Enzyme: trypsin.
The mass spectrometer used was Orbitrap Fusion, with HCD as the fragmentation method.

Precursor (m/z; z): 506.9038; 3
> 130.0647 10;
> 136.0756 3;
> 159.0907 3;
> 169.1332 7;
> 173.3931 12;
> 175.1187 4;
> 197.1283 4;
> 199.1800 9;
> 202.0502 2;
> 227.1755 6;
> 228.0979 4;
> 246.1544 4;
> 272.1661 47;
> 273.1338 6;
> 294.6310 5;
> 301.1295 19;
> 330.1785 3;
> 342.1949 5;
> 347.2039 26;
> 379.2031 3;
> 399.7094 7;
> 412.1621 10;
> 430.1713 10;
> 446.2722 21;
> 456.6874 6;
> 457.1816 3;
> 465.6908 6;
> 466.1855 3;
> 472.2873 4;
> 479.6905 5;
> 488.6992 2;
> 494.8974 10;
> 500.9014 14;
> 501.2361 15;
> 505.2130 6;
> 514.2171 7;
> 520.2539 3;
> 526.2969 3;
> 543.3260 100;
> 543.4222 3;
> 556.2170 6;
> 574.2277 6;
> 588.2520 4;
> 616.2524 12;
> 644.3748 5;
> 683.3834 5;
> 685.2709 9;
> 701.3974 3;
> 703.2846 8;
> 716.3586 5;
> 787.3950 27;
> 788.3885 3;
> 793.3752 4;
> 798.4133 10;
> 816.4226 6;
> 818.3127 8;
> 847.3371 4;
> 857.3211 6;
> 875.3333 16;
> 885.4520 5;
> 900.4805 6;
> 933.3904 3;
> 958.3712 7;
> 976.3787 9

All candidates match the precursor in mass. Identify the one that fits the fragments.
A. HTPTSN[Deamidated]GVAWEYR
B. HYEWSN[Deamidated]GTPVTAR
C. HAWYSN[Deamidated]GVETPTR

Selected: B, HYEWSN[Deamidated]GTPVTAR. In terms of matched b and y ions, the counts are 1 for A, 17 for B and 1 for C.

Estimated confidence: confident, 99%
Annotation: y5 = 543.3260, y5^2 = 272.1661, y3 = 347.2039, y4 = 446.2722, b2 = 301.1295, b7 = 875.3333, precursor-H2O^3 M+1 = 501.2361, precursor-H2O^3 = 500.9014, b4 = 616.2524, b3 = 430.1713, y8-H2O = 798.4133, b3-H2O = 412.1621, b8 = 976.3787, b5-H2O = 685.2709, b5 = 703.2846, b6 = 818.3127, y8-H2O^2 = 399.7094, b8-H2O = 958.3712, internal PV-CO = 169.1332, y8 = 816.4226, a2 = 273.1338, b7-H2O = 857.3211, b8-H2O^2 = 479.6905, y7-H2O^2 = 342.1949, y6 = 644.3748, y7-H2O = 683.3834, y9-H2O = 885.4520, y1 = 175.1187, internal PV = 197.1283, a7 = 847.3371, y2 = 246.1544, y7 = 701.3974, immonium Y = 136.0756, y5-NH3 = 526.2969, y3-NH3 = 330.1785, immonium W = 159.0907, b8^2 = 488.6992